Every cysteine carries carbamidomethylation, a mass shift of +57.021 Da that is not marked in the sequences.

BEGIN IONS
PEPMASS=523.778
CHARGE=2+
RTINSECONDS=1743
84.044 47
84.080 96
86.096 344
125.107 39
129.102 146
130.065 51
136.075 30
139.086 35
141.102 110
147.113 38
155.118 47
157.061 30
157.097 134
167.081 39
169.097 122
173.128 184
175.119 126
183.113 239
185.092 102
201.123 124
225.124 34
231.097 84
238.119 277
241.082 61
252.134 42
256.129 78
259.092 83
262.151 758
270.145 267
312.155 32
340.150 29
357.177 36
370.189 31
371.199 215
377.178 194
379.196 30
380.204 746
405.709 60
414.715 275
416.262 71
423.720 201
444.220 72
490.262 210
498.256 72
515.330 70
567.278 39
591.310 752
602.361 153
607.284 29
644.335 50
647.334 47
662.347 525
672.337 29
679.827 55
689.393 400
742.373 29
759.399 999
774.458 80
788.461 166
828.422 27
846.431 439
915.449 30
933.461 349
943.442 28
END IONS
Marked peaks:
m/z 175.119: y1 +R
m/z 416.262: y3 +QL
m/z 515.330: y4 +V
m/z 602.361: y5 +S
m/z 689.393: y6 +S
m/z 788.461: y7 +V
m/z 259.092: b2 +EE
m/z 241.082: b2-H2O
m/z 340.150: b3-H2O
m/z 231.097: a2
m/z 84.044: imm E-H2O
m/z 86.096: imm L/I
Peptide: EEVSSVQLR (99%)
Formula: C43H75N13O17; Theoretical neutral mass: 1045.5404 Da; Share of listed intensity explained: 16%; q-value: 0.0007; Source protein: Carotene epsilon-monooxygenase, chloroplastic (KIW84_062084, A0A9D5A5C6); Protein positions: 362-370; Neutral mass: 1045.541 Da; Order not fixed by the main ion series: Q7-L8

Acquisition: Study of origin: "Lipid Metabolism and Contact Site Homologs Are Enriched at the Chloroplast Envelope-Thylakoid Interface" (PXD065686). The sample analysed here came from Lathyrus oleraceus. Sample conditions: material: chloroplast membrane fraction; extract: sucrose gradient membrane fraction, in-gel tryptic digest. The protease used was trypsin. Analysis was carried out on Orbitrap Eclipse.